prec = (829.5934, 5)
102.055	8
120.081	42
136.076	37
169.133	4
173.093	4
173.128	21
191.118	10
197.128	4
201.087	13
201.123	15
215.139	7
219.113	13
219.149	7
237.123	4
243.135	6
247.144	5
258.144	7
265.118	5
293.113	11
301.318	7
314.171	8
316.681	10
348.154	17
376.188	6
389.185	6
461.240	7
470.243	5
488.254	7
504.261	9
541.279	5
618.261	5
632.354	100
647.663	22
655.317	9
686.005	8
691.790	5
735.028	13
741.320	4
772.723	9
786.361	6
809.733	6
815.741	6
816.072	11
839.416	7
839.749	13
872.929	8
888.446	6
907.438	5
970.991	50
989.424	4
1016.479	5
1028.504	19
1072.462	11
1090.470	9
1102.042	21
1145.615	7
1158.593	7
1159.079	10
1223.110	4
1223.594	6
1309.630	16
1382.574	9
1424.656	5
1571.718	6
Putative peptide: TVGMVAGDEETYEVFAELFDPVIQERHNGYDPRTMK
Estimated confidence: 0.90
Runners-up: -
Molecular formula: C182H275N47O60S2
Calculated mass: 4142.9354 Da
Mass error: -1.1 ppm
Share of listed intensity explained: 84%
Cleavages seen: 16 of 35
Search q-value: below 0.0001
Protein match: Creatine kinase U-type, mitochondrial (Ckmt1, P30275)
Species: Mus musculus
Order not fixed by the main ion series: T1-V2, A6-E10, Y12-E13, P21-V22, I23-D31, P32-K36
Peak labels: 632.35 (y5), 970.99 (y16++), 120.08 (immonium F), 136.08 (immonium Y), 647.66 (y16+++), 1102.04 (y18++), 173.13 (a2), 1028.50 (y17++), 348.15 (FAE internal), 201.12 (b2), 839.75 (y21+++ iso1), 219.11 (FA internal), 201.09 (AE internal), 735.03 (y18+++), 293.11 (YE internal), 816.07 (y20+++ iso1), 1072.46 (b11-H2O), 191.12 (FA-CO internal), 316.68 (y5++), 1090.47 (b11), 1382.57 (b13), 772.72 (y19+++), 102.06 (immonium E), 686.01 (y17+++), 314.17 (AEL internal), 872.93 (y14++), 258.14 (b3), 461.24 (FAEL internal), 839.42 (y21+++), 215.14 (EL-CO internal), 219.15 (VF-CO internal), 488.25 (b5), 243.14 (EL internal), 815.74 (y20+++), 888.45 (y22+++), 376.19 (EVF internal), 389.19 (b4), 470.24 (b5-H2O), 247.14 (VF internal), 265.12 (TY internal), 541.28 (b6-H2O), 197.13 (PV internal), 989.42 (b10), 173.09 (AE-CO internal), 1223.11 (y20++), 237.12 (TY-CO internal), 169.13 (PV-CO internal)

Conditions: Biological source: Mus musculus. Peptides were generated by digestion with trypsin. Peptides were fragmented with HCD and the spectra were recorded on Q Exactive HF.